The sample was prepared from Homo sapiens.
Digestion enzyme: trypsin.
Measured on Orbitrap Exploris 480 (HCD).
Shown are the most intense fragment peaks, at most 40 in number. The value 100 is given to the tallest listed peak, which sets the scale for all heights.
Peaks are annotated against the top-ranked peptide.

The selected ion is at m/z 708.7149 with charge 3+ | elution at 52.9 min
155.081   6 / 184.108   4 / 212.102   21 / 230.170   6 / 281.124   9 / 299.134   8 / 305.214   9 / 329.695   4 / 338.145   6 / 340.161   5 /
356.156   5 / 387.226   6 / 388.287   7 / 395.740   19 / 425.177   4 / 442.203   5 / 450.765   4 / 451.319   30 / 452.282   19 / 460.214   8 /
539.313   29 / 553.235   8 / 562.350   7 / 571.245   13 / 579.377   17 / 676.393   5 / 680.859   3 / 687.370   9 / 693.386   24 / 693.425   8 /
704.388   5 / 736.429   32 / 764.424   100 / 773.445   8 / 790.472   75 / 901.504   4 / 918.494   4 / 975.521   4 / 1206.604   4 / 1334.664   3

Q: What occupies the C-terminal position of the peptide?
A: K, lysine.

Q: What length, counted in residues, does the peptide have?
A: Residue count: 16.

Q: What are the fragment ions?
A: y1 451.32 | y2 579.38 | y3 693.43 | y4 790.47 | y4^2 395.74 | y11^2 680.86 | b1 452.28 | b2 539.31 | b4 693.39 | b5 764.42 | b7 918.49 | b8 975.52 | b11 1206.60 | b12 1334.66 | y2-17 562.35 | y3-17 676.39 | y4-17 773.45 | y4-17^2 387.23 | y5-17 901.50 | a5 736.43 | int(PG) 155.08 | int(PN-28) 184.11 | int(PN) 212.10 | int(PGGS) 299.13 | int(QPN) 340.16 | int(PGGSG) 356.16 | whole tag 305.21

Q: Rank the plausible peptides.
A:
* (tmtpro)-FSPGAPGGSGSQPNQK(tmtpro), high